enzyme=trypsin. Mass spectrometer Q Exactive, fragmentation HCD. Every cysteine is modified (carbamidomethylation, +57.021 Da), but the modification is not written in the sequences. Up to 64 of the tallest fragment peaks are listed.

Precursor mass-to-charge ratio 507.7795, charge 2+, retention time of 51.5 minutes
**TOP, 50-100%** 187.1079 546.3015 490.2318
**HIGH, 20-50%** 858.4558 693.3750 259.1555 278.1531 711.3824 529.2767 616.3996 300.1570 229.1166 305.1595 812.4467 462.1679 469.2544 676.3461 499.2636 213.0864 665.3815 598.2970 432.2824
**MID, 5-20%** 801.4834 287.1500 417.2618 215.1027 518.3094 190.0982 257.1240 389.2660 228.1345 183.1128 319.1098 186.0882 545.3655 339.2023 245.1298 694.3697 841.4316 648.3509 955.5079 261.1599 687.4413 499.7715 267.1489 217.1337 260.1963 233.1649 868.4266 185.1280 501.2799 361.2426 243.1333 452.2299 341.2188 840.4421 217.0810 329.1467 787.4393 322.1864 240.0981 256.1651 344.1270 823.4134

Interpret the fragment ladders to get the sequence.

Precursor: m/z 507.7795; charge: 2+; neutral mass: 1013.544 Da.

y series, read from the C-terminus, starting from water plus a proton (19.018):
y2 322.1864: +303.1686 = a gap, perhaps F + R
y3 469.2544: +147.0680 = F
y4 598.2970: +129.0426 = E
y5 711.3824: +113.0854 = L/I
y6 858.4558: +147.0734 = F
Intact peptide (MH+) less the final y ion: 156.10 = R

b series, N-terminal residue first, counted from a proton (1.007):
b ion 417.2618: +416.2545 = an unresolved gap
b ion 546.3015: +129.0397 = E
b ion 693.3750: +147.0735 = F
b ion 840.4421: +147.0671 = F
From the last b ion up to MH+ less water: 156.10 = R

The peptide assignment is RFIEFFR, for which the calculated mass is 1013.545 Da. The masses do not tell L from I, so that choice is not read from the ladders.

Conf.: firm
Matched peaks:
546.3015: b4
858.4558: y6
693.3750: b5
711.3824: y5
529.2767: b4-NH3
305.1595: y2-NH3
812.4467: a6
469.2544: y3
676.3461: b5-NH3
499.2636: prec-NH3^2
665.3815: a5
598.2970: y4
287.1500: b2-NH3
417.2618: b3
518.3094: a4
389.2660: a3
841.4316: y6-NH3
452.2299: y3-NH3
840.4421: b6
322.1864: y2
823.4134: b6-NH3